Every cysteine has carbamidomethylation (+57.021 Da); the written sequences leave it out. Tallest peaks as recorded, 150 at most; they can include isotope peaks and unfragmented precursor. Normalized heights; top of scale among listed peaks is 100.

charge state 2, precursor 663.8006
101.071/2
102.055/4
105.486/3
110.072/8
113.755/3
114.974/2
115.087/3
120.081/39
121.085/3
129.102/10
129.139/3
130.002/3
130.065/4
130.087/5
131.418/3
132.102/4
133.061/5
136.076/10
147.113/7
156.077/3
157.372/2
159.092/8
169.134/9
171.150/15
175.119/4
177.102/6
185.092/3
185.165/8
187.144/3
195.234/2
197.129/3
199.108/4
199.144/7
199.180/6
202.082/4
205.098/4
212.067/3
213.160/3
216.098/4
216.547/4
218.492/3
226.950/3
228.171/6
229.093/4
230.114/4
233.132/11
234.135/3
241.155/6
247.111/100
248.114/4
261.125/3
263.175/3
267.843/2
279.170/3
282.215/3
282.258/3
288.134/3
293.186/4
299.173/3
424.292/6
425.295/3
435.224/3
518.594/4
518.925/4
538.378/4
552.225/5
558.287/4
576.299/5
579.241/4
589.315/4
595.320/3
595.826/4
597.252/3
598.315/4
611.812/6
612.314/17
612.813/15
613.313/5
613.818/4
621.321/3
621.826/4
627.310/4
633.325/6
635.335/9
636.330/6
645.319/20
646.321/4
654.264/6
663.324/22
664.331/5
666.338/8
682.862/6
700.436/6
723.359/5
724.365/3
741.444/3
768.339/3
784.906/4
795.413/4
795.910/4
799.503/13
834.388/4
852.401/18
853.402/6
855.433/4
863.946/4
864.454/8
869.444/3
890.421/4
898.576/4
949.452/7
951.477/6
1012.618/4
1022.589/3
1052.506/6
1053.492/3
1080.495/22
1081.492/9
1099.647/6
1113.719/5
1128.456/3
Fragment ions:
mz,ion
102.055,immonium E
110.072,immonium H
159.092,immonium W
171.150,a2
199.144,b2
228.171,a3
247.111,y2
248.114,y2 13C
666.338,b6
723.359,b7
724.365,b7 13C
834.388,b8-H2O
852.401,b8
853.402,b8 13C
949.452,b9
1052.506,a10
1080.495,b10
1081.492,b10 13C
1128.456,y10
Rank 1: VVGSWHGEPMPM
Match confidence: 98%
Theoretical neutral mass: 1325.5897 Da | Bond coverage: 6 of 11 | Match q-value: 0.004 | Source protein: Alkyl hydroperoxide reductase Rv2159c (Rv2159c, O06218) | Location: 248-259 | Neutral mass: 1325.587 Da | Cleavage: one end was not made by the enzyme | Residues the ladder does not order: G3-H6, P11-M12

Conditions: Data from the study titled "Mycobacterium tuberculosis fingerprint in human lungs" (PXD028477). The study covers Homo sapiens and Mycobacterium tuberculosis H37Rv. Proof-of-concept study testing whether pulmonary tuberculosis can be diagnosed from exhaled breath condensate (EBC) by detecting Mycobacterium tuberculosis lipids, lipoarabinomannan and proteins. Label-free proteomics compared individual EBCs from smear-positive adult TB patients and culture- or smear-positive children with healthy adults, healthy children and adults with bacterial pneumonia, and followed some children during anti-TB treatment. Cleaved with trypsin. Data acquired on Q Exactive HF-X.